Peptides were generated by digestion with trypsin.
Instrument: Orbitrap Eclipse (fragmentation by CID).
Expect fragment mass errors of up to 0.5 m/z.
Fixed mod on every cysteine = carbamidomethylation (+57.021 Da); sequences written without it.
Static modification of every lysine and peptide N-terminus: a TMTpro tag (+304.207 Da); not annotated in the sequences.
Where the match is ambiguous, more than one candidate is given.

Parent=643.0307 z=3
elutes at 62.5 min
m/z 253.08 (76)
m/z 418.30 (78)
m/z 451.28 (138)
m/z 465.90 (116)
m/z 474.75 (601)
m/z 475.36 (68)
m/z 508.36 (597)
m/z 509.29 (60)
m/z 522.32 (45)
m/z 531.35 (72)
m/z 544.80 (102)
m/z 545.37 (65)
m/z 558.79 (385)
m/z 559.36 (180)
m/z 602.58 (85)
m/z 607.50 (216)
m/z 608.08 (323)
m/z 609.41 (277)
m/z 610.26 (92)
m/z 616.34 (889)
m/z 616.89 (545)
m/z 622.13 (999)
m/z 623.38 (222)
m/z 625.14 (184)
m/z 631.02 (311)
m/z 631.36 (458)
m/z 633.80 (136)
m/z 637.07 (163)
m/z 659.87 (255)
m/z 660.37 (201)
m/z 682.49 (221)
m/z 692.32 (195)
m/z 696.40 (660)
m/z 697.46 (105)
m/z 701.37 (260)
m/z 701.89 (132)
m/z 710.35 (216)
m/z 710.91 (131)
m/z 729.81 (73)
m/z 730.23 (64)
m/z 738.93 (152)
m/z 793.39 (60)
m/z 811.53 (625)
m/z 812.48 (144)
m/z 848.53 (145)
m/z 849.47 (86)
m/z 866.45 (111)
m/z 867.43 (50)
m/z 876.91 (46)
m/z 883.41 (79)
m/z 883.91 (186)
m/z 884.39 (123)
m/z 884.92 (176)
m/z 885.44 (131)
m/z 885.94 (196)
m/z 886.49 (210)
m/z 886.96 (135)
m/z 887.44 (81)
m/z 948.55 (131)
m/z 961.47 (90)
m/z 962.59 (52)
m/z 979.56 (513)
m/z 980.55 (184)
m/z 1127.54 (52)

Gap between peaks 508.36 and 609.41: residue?
The spacing of 101.05 matches threonine (T), whose residue mass is 101.05.

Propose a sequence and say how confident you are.
ITYPSLHDSTGK
Certainty: secure

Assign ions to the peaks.
451.28,y1
508.36,y2
609.41,y3
696.40,y4
811.53,y5
948.55,y6
474.75,y6++
531.35,y7++
418.30,b1
682.49,b3
866.45,b5
979.56,b6
558.79,b7++
616.34,b8++
659.87,b9++
710.35,b10++
738.93,b11++
793.39,y5-H2O
465.90,y6-H2O++
522.32,y7-H2O++
848.53,b5-H2O
607.50,b8-H2O++
701.37,b10-H2O++
729.81,b11-H2O++
637.07,p-H2O+++
509.29,y2 isotope
610.26,y3 isotope
697.46,y4 isotope
812.48,y5 isotope
849.47,b5-H2O isotope
867.43,b5 isotope
980.55,b6 isotope

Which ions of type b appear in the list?
b1, b3, b5, b6, b7, b8, b9, b10 and b11.

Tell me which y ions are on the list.
y1, y2, y3, y4, y5, y6 and y7.

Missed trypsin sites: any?
None.

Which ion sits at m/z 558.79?
m/z 558.79 is labelled b7++, which refers to the first 7 residues (ITYPSLH), charge 2+.